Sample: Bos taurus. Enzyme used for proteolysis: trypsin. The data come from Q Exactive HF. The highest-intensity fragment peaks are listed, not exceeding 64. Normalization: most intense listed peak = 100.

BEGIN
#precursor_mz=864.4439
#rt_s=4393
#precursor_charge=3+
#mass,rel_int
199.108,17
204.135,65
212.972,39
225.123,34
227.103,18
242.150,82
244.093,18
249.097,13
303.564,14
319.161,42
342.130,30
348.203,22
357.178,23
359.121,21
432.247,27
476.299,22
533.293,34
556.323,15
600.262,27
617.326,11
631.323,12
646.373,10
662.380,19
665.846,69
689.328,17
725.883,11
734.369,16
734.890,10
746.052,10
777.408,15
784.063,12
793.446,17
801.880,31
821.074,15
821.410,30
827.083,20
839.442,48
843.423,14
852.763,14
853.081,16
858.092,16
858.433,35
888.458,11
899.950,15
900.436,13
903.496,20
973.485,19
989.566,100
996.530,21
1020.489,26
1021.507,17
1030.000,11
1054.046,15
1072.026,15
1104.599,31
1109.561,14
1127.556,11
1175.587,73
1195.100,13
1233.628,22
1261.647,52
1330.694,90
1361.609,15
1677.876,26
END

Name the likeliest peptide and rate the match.
- LQDQDWKPLHPEDPVFLTLDGK (prob. 0.99)

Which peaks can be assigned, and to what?
  199.108 int PE-CO
  204.135 y2
  225.123 b2-NH3
  227.103 int PE
  242.150 b2
  244.093 int QD
  319.161 y3
  342.130 int PED
  348.203 int PLH
  357.178 b3
  359.121 int DQD
  432.247 y4
  476.299 int KPLH
  533.293 y5
  600.262 b5
  617.326 y11++
  631.323 b10++
  646.373 y6
  665.846 y12++
  689.328 int PLHPED
  734.369 y13++
  784.063 y20+++
  793.446 y7
  801.880 b13++
  839.442 y15++
  858.433 precursor-H2O+++
  899.950 b15++
  903.496 y16++
  973.485 b16++
  989.566 y9
  996.530 y17++
  1021.507 b17-NH3++
  1030.000 b17++
  1054.046 y18++
  1072.026 b18-NH3++
  1104.599 y10
  1109.561 y19-NH3++
  1175.587 y20++
  1233.628 y11
  1261.647 b10
  1330.694 y12
  1677.876 y15